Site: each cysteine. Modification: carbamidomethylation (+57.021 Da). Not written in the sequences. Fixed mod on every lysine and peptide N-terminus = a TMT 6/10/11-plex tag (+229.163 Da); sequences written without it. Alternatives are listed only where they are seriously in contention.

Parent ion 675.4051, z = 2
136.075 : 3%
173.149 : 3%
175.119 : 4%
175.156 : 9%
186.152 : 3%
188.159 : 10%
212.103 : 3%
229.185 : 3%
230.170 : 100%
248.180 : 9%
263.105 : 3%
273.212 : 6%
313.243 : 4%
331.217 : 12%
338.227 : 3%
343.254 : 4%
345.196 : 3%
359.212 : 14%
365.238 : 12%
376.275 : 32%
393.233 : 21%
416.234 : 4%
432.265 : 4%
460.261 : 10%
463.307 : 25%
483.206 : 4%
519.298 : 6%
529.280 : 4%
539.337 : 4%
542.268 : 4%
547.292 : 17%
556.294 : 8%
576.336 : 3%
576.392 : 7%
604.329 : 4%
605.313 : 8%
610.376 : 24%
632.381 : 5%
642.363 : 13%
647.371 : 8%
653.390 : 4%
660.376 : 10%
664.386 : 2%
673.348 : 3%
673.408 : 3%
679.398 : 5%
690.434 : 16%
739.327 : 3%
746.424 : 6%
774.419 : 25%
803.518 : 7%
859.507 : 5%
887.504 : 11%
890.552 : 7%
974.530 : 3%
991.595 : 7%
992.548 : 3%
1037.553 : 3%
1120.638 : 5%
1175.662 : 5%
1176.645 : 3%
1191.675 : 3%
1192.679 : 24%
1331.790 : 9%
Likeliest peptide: ETSLNISK
Confidence: firm, 99%
Next best: none
PTMs: only the fixed ones; Theoretical neutral mass: 1348.7968 Da; Precursor mass error: -0.8 ppm; Bond coverage: 7 of 7; Taxon: Mus musculus; Residues whose order the peaks leave open: none
Peaks accounted for: cleaved tag at 230.17, a1 at 331.22, b1 at 359.21, y1 at 376.28, a2 at 432.27, b2 at 460.26, y2 at 463.31, a3 at 519.30, b3-H2O at 529.28, b3 at 547.29, y3 at 576.39, a4 at 632.38, b4-H2O at 642.36, b4 at 660.38, y4-NH3 at 673.41, y4 at 690.43, a5 at 746.42, b5 at 774.42, y5 at 803.52, a6 at 859.51, b6 at 887.50, y6 at 890.55, b7 at 974.53, y7 at 991.60

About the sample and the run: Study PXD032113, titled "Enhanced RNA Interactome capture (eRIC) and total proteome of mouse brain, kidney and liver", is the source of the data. Species: Mus musculus. The sample: strain: C57BL/6J; genotype: wild type. Digest: trypsin. Data acquired on Orbitrap Fusion Lumos.